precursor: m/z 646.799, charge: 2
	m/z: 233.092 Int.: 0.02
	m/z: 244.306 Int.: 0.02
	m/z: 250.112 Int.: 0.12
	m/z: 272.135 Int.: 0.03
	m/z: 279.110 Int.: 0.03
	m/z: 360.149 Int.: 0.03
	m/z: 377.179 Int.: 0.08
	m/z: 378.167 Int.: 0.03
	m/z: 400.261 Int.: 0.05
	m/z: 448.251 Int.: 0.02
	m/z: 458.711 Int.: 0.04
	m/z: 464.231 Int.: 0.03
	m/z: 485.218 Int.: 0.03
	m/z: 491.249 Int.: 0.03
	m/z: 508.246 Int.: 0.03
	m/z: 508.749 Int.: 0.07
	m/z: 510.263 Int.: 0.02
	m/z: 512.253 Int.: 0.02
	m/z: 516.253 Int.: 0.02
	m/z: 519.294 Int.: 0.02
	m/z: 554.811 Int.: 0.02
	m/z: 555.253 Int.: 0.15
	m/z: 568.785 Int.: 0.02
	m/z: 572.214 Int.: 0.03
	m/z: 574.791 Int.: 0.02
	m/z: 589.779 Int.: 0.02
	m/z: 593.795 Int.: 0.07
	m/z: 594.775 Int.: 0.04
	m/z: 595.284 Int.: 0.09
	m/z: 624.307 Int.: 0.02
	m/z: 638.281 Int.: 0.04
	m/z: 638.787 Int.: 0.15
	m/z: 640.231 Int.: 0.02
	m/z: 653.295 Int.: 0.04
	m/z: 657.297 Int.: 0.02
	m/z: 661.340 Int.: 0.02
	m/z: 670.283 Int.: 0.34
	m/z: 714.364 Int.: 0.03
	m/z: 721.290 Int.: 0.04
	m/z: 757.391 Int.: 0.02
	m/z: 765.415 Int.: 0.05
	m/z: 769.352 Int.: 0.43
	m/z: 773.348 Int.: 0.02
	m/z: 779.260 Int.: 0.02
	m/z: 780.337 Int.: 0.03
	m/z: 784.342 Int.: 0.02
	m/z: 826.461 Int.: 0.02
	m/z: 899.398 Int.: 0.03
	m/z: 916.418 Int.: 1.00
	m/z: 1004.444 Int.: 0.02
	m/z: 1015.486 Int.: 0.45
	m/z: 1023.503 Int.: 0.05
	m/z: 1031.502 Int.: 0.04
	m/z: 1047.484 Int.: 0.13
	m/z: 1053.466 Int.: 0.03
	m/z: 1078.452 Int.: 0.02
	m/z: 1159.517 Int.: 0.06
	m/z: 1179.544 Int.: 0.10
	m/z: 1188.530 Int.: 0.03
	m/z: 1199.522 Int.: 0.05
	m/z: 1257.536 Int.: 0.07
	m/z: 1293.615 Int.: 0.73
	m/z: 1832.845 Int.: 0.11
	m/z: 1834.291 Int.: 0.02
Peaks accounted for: 272.135 = y2-NH3 | 360.149 = b3-NH3 | 377.179 = b3 | 458.711 = y7 2+ | 508.246 = y8 2+ | 555.253 = y4 | 589.779 = y9 2+ | 638.281 = precursor-NH3 2+ | 670.283 = y5 | 769.352 = y6 | 899.398 = y7-NH3 | 916.418 = y7 | 1004.444 = b8 | 1015.486 = y8
What it could be:
1. NYVFVDEHNR	very high
Modifications: none; Theoretical neutral mass: 1291.5945 Da; Share of listed intensity explained: 49%; Bonds covered: 7 of 9; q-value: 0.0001; From protein: Zn(2)-C6 fungal-type domain-containing protein (PDIGIT_LOCUS5222, A0A9W4UBZ5); Neutral mass: 1291.583 Da; Residues the ladder does not order: E7-H8, N9-R10

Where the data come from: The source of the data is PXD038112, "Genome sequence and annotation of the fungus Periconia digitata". Sampled organism(s): Periconia digitata. The sample: strain: Y3 (CNCM I-4278); material: mycelium. The protease used was trypsin. Spectra were acquired on timsTOF Pro.